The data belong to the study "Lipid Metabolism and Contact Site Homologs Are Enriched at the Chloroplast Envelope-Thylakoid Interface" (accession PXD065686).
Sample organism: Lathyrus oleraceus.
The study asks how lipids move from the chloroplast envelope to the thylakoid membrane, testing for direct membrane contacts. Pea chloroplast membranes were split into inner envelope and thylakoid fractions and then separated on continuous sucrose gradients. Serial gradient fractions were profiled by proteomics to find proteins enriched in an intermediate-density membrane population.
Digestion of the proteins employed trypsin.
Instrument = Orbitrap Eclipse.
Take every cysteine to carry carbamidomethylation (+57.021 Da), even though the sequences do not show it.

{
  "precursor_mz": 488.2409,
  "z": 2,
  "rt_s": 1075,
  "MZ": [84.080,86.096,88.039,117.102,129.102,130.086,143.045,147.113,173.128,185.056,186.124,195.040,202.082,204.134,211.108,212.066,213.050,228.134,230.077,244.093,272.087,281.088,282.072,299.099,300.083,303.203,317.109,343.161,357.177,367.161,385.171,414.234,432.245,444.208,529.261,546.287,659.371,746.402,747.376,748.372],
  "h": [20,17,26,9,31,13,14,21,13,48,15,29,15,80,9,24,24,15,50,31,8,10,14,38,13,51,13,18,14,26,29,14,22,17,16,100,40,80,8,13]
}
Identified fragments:
147.113 y1 +K
204.134 y2 +G
303.203 y3 +V
432.245 y4 +E
546.287 y5 +N
659.371 y6 +L
746.402 y7 +S
230.077 b2 +DN
317.109 b3 +S
129.102 y1-H2O
130.086 y1-NH3
186.124 y2-H2O
414.234 y4-H2O
529.261 y5-NH3
212.066 b2-H2O
213.050 b2-NH3
299.099 b3-H2O
300.083 b3-NH3
88.039 a1
202.082 a2
228.134 internal LN
244.093 internal NE
343.161 internal NEV
357.177 internal LNE
444.208 internal SLNE
84.080 imm(K-NH3)
86.096 imm(L/I)
Leading candidate: DNSLNEVGK 99%
Mods: none | Intensity explained: 78% | Bonds covered: 7 of 8 | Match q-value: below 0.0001 | Species: Pisum sativum | Precursor neutral mass: 974.467 Da | Order not shown by the fragments: D1-N2